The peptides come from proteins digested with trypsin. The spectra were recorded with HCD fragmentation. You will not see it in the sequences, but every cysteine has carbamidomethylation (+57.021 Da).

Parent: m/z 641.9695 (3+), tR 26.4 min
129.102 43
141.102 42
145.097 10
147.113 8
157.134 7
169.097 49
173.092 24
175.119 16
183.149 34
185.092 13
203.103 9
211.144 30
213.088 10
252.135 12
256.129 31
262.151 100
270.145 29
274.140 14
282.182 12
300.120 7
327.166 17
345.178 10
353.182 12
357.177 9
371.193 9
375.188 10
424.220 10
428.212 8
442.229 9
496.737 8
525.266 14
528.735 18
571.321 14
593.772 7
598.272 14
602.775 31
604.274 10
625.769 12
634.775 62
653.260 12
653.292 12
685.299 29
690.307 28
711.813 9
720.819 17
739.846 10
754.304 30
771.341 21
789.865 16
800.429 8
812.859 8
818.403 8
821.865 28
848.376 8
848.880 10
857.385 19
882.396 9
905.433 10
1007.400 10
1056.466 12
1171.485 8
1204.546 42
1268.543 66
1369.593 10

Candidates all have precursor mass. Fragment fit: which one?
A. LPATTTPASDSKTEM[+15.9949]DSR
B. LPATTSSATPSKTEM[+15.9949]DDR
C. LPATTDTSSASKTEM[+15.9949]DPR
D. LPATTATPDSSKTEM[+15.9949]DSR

D, that is, LPATTATPDSSKTEM[+15.9949]DSR.

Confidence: confident, 99%
Assignments:
262.151,y2
1268.543,y11
634.775,y11²⁺
169.097,int(PA)
141.102,int(PA-CO)
1204.546,y11-CH4SO
183.149,a2
602.775,y11-CH4SO²⁺
256.129,int(ATT-H2O)
754.304,y6
211.144,b2
685.299,y12²⁺
270.145,int(PAT)
821.865,y15²⁺
690.307,y6-CH4SO
173.092,int(AT)
771.341,y14²⁺
857.385,y16²⁺
528.735,y9²⁺
720.819,y13²⁺
175.119,y1
789.865,y15-CH4SO²⁺
274.140,int(ATT)
185.092,int(PD-CO)
625.769,y11-H2O²⁺
653.260,y5
1056.466,y9
282.182,b3
252.135,int(PAT-H2O)
905.433,y8-CH4SO
145.097,int(AT-CO)
848.880,y16-H2O²⁺ 13C
375.188,int(TTAT)
604.274,y17³⁺
213.088,int(PD)
345.178,int(ATTA)
1369.593,y12
711.813,y13-H2O²⁺
371.193,int(PATT)
442.229,int(PATTA)
203.103,int(TT)
882.396,y7
848.376,y16-H2O²⁺
812.859,y15-H2O²⁺
1171.485,y10
496.737,y9-CH4SO²⁺
818.403,y7-CH4SO
300.120,int(PDS)